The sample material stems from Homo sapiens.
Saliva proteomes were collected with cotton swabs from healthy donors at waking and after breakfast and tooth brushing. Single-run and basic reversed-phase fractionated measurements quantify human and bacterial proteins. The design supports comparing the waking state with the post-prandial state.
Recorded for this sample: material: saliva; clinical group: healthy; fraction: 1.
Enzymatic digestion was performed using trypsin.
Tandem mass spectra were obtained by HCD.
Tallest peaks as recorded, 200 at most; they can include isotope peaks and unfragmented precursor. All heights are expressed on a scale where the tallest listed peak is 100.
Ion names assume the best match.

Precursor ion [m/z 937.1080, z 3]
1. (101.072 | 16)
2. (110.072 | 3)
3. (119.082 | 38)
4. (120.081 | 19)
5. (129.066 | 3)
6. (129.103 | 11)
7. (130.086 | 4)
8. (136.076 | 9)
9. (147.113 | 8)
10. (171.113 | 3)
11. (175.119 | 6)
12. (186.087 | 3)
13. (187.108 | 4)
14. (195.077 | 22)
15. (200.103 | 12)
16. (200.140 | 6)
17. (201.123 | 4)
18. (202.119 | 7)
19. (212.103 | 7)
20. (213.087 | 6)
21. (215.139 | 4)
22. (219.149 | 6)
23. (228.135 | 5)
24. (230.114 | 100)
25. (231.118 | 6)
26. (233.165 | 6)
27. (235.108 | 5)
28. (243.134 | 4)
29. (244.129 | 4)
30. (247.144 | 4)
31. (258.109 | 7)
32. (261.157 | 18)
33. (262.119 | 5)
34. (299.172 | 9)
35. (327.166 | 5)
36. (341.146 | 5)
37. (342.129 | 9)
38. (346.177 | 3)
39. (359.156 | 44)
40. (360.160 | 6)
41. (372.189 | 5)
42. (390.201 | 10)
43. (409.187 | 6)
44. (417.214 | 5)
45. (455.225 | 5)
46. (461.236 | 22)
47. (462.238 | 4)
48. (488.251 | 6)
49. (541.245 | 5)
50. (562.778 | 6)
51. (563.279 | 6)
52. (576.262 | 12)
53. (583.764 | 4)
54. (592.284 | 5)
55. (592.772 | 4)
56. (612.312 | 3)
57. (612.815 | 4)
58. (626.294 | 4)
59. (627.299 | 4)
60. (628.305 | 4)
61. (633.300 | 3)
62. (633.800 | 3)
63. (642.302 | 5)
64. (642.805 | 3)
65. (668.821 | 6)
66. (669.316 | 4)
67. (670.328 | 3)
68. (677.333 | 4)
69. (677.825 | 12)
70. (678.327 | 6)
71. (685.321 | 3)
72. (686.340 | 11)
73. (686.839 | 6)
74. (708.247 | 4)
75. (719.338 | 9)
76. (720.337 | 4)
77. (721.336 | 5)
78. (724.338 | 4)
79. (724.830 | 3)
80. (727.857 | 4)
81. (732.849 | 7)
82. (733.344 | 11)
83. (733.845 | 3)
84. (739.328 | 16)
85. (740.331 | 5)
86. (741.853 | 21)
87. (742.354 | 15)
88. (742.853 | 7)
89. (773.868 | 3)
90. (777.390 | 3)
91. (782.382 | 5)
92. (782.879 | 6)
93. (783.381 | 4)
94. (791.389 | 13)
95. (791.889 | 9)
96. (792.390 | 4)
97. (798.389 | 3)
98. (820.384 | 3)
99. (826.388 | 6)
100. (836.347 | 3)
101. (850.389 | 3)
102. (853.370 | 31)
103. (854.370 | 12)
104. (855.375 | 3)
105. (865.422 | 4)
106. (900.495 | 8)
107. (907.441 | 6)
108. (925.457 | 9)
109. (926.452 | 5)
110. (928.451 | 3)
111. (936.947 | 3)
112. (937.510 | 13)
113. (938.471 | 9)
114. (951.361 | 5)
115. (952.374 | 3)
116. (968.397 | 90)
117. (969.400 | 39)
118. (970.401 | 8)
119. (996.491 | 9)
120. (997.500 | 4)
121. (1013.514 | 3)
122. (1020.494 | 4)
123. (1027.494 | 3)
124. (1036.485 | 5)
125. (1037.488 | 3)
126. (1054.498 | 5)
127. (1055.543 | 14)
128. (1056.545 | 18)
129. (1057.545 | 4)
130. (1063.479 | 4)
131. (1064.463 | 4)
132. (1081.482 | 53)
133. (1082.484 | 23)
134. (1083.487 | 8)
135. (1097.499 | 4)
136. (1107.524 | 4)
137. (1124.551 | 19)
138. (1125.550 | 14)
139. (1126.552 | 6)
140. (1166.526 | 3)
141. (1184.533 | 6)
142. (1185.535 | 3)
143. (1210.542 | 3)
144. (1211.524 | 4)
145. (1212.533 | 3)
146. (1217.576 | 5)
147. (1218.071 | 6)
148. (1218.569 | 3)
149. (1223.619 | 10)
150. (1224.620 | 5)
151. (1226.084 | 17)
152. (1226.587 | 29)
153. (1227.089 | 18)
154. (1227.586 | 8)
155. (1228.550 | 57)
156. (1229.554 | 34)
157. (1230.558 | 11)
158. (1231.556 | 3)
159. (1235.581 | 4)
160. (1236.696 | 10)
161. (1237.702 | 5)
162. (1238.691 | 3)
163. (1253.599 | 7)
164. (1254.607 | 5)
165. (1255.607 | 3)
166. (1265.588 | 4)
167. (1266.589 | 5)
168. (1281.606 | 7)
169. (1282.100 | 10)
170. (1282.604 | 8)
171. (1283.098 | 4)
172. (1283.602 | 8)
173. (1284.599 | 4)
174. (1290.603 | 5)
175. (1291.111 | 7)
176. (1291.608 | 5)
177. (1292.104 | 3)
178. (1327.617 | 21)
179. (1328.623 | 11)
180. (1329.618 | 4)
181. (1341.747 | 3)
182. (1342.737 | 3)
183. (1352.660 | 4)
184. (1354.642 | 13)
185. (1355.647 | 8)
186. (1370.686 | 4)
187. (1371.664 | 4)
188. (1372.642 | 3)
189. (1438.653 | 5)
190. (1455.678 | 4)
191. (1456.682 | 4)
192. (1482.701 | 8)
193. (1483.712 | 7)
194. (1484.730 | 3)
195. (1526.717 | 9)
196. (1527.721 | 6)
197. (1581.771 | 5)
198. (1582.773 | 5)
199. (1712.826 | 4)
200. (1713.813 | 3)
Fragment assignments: 101.072: imm(Q), 110.072: imm(H), 120.081: imm(F), 129.103: y1-H2O, 130.086: y1-NH3, 136.076: imm(Y), 147.113: y1, 171.113: int(VA), 187.108: int(SV), 200.103: int(AQ), 200.140: int(QV-CO), 202.119: a2, 212.103: b2-H2O, 213.087: b2-NH3, 219.149: int(VF-CO), 228.135: int(QV), 230.114: b2, 231.118: b2 13C, 235.108: int(FS), 244.129: y2-NH3, 247.144: int(VF), 258.109: int(QE), 261.157: y2, 299.172: int(VAQ), 327.166: int(PTQ), 341.146: b3-H2O, 342.129: b3-NH3, 359.156: b3, 360.160: b3 13C, 372.189: y3-H2O, 390.201: y3, 455.225: int(PTQQ), 461.236: y4, 462.238: y4 13C, 541.245: y9 2+, 576.262: y5, 583.764: b10-H2O 2+, 592.284: int(PTQQH), 592.772: b10 2+, 633.300: b11-H2O 2+, 633.800: b11-H2O 2+ 13C, 642.302: b11 2+, 642.805: b11 2+ 13C, 668.821: b12-H2O 2+, 669.316: b12-H2O 2+ 13C, 677.825: b12 2+, 678.327: b12 2+ 13C, 685.321: b6, 719.338: y12-H2O 2+, 732.849: b13-H2O 2+, 733.344: b13-NH3 2+, 733.845: b13-NH3 2+ 13C, 739.328: y6, 740.331: y6 13C, 741.853: b13 2+, 742.354: b13 2+ 13C, 742.853: b13 2+ 13C2, 782.382: b14-H2O 2+, 782.879: b14-NH3 2+, 783.381: b14-NH3 2+ 13C, 791.389: b14 2+, 791.889: b14 2+ 13C, 792.390: b14 2+ 13C2, 836.347: y7-NH3, 853.370: y7, 854.370: y7 13C, 855.375: y7 13C2, 968.397: y8, 969.400: y8 13C, 970.401: y8 13C2, 1027.494: b18-NH3 2+, 1054.498: y18-NH3 2+, 1063.479: y9-H2O, 1064.463: y9-NH3, 1081.482: y9, 1082.484: y9 13C, 1083.487: y9 13C2, 1097.499: b9, 1166.526: b10-H2O, 1184.533: b10, 1185.535: b10 13C, 1211.524: y10-NH3, 1212.533: y10-NH3 13C, 1217.576: y21-NH3 2+, 1218.071: y21-NH3 2+ 13C, 1218.569: y21-NH3 2+ 13C2, 1226.084: y21 2+, 1226.587: y21 2+ 13C, 1227.089: y21 2+ 13C2, 1227.586: y21 2+ 13C3, 1228.550: y10, 1229.554: y10 13C, 1230.558: y10 13C2, 1231.556: y10 13C3, 1265.588: b11-H2O, 1266.589: b11-NH3, 1281.606: y22-H2O 2+, 1282.100: y22-H2O 2+ 13C, 1282.604: y22-H2O 2+ 13C2, 1283.098: y22-H2O 2+ 13C3, 1290.603: y22 2+, 1291.111: y22 2+ 13C, 1291.608: y22 2+ 13C2, 1292.104: y22 2+ 13C3, 1327.617: y11, 1328.623: y11 13C, 1329.618: y11 13C2, 1354.642: b12, 1355.647: b12 13C, 1438.653: y12-NH3, 1455.678: y12, 1456.682: y12 13C, 1482.701: b13, 1483.712: b13 13C, 1526.717: y13, 1527.721: y13 13C, 1581.771: b14, 1582.773: b14 13C, 1712.826: y15
Top hit: TQEPTQQHFSVAQVFLN[Deamidated]NYDAENK (0.95)
Calculated mass: 2808.2991 Da
Error: +1.1 ppm
Intensity explained: 72%
Cleavages seen: 18 of 23
Protein: Myeloblastin (PRTN3, P24158)
Organism: Homo sapiens
Precursor neutral mass: 2808.302 Da
Residues whose order the peaks leave open: T1-Q2, P4-Q6, Q7-F9